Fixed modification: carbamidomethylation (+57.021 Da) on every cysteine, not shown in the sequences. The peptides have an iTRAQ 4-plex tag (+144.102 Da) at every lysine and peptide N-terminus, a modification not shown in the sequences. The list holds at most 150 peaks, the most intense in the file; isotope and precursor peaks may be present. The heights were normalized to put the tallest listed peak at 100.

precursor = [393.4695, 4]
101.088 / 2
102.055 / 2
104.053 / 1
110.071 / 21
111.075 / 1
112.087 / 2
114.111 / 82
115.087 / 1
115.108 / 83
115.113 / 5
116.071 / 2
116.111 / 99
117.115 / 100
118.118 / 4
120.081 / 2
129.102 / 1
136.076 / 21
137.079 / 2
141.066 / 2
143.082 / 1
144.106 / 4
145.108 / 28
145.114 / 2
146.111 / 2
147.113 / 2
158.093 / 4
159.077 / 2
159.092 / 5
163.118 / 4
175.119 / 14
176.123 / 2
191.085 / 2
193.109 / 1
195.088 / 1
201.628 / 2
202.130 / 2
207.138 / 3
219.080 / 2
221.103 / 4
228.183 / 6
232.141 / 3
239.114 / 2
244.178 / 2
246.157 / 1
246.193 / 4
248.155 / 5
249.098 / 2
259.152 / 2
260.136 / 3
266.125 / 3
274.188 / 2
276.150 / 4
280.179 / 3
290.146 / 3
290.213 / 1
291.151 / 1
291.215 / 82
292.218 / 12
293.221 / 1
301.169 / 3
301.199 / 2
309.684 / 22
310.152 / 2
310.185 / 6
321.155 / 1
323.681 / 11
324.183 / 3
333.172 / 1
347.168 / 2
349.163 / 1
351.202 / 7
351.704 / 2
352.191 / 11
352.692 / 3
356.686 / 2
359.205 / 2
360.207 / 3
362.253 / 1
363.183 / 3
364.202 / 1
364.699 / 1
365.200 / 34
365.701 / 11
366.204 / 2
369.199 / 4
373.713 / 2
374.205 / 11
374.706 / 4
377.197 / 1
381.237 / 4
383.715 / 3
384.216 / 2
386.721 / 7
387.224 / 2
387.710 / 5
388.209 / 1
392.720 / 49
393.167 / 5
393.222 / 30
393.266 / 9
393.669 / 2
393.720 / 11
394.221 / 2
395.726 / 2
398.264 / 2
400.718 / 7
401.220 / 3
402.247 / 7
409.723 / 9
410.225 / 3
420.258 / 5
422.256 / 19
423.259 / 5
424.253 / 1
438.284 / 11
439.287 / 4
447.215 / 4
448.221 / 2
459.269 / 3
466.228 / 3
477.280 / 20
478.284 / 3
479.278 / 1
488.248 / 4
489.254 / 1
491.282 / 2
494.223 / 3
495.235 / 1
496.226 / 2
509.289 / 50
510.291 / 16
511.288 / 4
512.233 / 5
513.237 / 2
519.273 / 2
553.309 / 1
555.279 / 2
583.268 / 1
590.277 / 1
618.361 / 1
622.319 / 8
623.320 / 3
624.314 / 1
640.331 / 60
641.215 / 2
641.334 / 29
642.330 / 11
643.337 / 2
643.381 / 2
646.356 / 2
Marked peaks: [(102.06, "immonium E"), (110.07, "immonium H"), (111.08, "immonium H isotope"), (114.11, "reporter"), (115.11, "reporter"), (115.11, "reporter"), (116.11, "reporter"), (117.12, "reporter"), (118.12, "reporter isotope"), (136.08, "immonium Y"), (137.08, "immonium Y isotope"), (145.11, "tag ion"), (146.11, "tag ion isotope"), (201.63, "y(2)-H2O(2+)"), (221.10, "int. HT-H2O"), (239.11, "int. HT"), (244.18, "b(1)"), (266.13, "int. HQ"), (274.19, "y(1)-NH3"), (291.22, "y(1)"), (292.22, "y(1) isotope"), (293.22, "y(1) 2nd isotope"), (310.15, "int. HTA"), (323.68, "b(4)(2+)"), (324.18, "b(4)(2+) isotope"), (365.20, "b(5)-H2O(2+)"), (365.70, "b(5)-H2O(2+) isotope"), (366.20, "b(5)-H2O(2+) 2nd isotope"), (374.21, "b(5)(2+)"), (374.71, "b(5)(2+) isotope"), (381.24, "b(2)"), (400.72, "b(6)-H2O(2+)"), (401.22, "b(6)-H2O(2+) isotope"), (402.25, "y(2)-H2O"), (409.72, "b(6)(2+)"), (410.23, "b(6)(2+) isotope"), (420.26, "y(2)"), (459.27, "y(3)-H2O"), (477.28, "y(3)"), (478.28, "y(3) isotope"), (491.28, "b(3)-H2O"), (618.36, "a(4)"), (646.36, "b(4)")]
Sequence: VHQHTAYIGEK (prob. 99%)
Mass error: -1.2 ppm | Explained intensity: 55% | Bonds covered: 8 of 10 | From protein: Sperm microtubule inner protein 2 (Spmip2, A0A0G2JEB7) | Measured neutral mass: 1569.849 Da | Order not fixed by the main ion series: Q3-H4, Y7-I8

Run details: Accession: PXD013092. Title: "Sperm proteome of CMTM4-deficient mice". Source species: Mus musculus. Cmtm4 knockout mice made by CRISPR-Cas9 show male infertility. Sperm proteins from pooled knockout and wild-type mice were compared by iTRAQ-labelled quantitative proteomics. The sample: material: sperm; itraq mix: Cmtm4 knockout and wild type. The digesting enzyme was trypsin. Spectrometer: Q Exactive.